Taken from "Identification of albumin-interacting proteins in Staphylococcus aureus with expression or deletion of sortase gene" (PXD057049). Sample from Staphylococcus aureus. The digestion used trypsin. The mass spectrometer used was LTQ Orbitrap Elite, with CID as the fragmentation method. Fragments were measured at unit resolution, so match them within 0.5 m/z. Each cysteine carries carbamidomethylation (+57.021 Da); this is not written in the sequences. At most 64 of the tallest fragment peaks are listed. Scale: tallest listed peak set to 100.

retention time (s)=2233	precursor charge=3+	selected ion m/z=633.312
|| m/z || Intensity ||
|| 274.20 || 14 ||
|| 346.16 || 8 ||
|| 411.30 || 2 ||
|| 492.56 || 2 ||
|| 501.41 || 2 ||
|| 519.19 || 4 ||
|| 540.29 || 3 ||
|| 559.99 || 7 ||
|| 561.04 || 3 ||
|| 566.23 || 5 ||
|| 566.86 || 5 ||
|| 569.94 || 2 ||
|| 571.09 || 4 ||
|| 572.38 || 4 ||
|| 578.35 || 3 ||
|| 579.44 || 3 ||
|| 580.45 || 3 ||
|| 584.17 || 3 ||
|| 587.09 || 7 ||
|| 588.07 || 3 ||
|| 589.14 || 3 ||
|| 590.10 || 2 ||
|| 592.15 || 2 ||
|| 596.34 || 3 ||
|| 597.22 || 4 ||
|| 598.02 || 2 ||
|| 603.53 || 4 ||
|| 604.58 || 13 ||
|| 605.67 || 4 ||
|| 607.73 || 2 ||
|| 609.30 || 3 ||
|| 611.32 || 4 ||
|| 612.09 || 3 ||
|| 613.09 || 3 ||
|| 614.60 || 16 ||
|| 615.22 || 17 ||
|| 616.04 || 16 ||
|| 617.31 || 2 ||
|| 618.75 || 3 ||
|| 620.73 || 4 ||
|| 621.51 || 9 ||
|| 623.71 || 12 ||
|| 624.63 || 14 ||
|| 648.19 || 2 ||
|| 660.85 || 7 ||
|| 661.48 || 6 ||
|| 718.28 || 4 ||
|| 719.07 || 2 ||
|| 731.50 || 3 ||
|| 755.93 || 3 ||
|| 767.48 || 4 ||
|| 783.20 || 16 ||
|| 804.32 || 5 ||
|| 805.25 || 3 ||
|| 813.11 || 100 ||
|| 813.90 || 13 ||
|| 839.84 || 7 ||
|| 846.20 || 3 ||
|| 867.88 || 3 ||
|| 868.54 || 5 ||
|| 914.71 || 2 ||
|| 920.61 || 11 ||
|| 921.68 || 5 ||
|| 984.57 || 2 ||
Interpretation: YGIEDIRHFYTNDVR (0.99)
Assignments:
  274.20 y2+
  346.16 b6++
  578.35 b5+
  604.58 y9++
  660.85 y10++
  767.48 y6+
  783.20 y12++
  813.11 b13++
  984.57 b8+